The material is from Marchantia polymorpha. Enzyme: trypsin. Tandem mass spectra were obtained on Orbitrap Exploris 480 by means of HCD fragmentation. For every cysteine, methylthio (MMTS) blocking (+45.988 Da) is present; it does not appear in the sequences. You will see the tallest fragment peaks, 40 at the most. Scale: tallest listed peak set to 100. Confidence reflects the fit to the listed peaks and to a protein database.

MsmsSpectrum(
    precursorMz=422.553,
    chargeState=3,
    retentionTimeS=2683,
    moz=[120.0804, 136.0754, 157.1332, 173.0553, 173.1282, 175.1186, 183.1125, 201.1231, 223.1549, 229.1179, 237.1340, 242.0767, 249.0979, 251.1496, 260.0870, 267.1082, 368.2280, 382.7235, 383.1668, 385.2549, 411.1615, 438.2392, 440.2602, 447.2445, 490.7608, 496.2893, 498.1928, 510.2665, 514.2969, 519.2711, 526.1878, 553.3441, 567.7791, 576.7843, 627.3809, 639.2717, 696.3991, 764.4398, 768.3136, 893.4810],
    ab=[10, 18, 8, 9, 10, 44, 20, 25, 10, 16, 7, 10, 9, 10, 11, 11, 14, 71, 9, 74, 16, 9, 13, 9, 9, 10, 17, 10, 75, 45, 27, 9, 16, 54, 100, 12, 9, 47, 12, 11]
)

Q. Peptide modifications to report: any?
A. No, nothing to report.

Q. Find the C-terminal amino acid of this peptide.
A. R, that is, arginine.

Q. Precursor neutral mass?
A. It comes to 1264.637 Da, via (m/z − 1.00728) × 3.

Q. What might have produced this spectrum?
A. LDGSEHIEPIR
Assignment confidence: near certain

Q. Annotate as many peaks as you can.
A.
* 173.0553 = internal DG
* 175.1186 = y1
* 201.1231 = a2
* 223.1549 = internal HI-CO
* 229.1179 = b2
* 242.0767 = internal DGS-H2O
* 249.0979 = internal EH-H2O
* 251.1496 = internal HI
* 260.0870 = internal DGS
* 267.1082 = internal EH
* 368.2280 = y3-NH3
* 382.7235 = y6^2+
* 385.2549 = y3
* 411.1615 = internal GSEH
* 438.2392 = y7-H2O^2+
* 447.2445 = y7^2+
* 490.7608 = y8^2+
* 496.2893 = y4-H2O
* 510.2665 = y9-H2O^2+
* 514.2969 = y4
* 519.2711 = y9^2+
* 567.7791 = y10-H2O^2+
* 576.7843 = y10^2+
* 627.3809 = y5
* 639.2717 = b6
* 764.4398 = y6
* 893.4810 = y7